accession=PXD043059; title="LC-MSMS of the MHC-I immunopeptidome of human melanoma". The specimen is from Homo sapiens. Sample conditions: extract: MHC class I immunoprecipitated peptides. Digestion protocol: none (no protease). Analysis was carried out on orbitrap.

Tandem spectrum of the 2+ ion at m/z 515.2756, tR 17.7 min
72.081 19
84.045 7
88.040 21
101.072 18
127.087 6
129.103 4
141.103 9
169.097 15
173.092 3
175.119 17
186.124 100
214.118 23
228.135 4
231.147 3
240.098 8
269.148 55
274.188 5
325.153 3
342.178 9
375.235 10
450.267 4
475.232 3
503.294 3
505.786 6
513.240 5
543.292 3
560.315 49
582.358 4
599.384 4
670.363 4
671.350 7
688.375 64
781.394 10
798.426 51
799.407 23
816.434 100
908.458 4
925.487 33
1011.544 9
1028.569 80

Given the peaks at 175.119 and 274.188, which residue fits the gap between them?
Between the peaks lies a gap of 99.069, matching valine (V), for which the residue mass is 99.068.

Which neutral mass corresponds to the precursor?
Neutral mass = 2 × (m/z − 1.00728) = 1028.537 Da.

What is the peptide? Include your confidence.
NVQQGQTVR (near certain)

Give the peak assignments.
72.081 [imm. V] | 84.045 [imm. Q-NH3] | 101.072 [imm. Q] | 175.119 [y1] | 186.124 [a2] | 214.118 [b2] | 228.135 [int VQ] | 274.188 [y2] | 325.153 [b3-NH3] | 342.178 [b3] | 375.235 [y3] | 503.294 [y4] | 543.292 [y5-NH3] | 560.315 [y5] | 670.363 [y6-H2O] | 671.350 [y6-NH3] | 688.375 [y6] | 798.426 [y7-H2O] | 799.407 [y7-NH3] | 816.434 [y7]

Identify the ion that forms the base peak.
Ion a2 is the peak at m/z 186.124: the first 2 residues (NV), charge 1+, minus CO.

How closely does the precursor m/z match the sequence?
The calculated m/z is 515.2754, so the error is +0.3 ppm.

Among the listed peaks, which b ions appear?
b2 and b3.

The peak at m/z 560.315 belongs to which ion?
The peak at m/z 560.315 belongs to y5, i.e. the last 5 residues (GQTVR), charge 1+.